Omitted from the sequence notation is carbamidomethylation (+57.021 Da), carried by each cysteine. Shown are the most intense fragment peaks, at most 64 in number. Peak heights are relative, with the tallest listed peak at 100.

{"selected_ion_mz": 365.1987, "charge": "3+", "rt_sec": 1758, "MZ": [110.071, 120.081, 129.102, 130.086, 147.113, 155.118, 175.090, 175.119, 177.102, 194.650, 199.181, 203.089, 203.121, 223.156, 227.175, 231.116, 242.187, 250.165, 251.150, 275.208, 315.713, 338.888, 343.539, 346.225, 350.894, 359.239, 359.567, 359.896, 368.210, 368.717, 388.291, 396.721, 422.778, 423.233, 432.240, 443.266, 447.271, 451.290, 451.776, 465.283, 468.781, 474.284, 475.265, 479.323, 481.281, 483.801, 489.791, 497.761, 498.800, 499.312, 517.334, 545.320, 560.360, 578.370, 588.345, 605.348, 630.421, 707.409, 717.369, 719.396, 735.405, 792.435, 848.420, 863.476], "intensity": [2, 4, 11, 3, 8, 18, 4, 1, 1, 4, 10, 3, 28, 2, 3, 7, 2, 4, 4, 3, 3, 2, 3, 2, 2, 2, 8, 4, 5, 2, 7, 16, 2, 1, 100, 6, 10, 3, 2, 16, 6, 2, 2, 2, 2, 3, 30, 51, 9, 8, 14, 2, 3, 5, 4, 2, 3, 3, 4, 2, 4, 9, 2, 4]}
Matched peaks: 147.113: y1, 475.265: y4, 588.345: y5, 368.210: y6²⁺, 792.435: y7, 396.721: y7²⁺, 863.476: y8, 432.240: y8²⁺, 497.761: y9²⁺, 231.116: b2, 129.102: y1-H2O, 130.086: y1-NH3, 423.233: y8-H2O²⁺, 203.121: a2, 474.284: internal GFLR, 120.081: immonium F
Possible sequences:
  VMAGFLRGDK [secure]
Modified residues: none
Monoisotopic mass: 1092.5750 Da
Precursor error: -0.7 ppm
Bonds covered: 7 of 9
Measured neutral mass: 1092.574 Da
Order not shown by the fragments: R7-D9

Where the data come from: The technique used to fragment the peptides was HCD. The sample consists of synthetic peptides.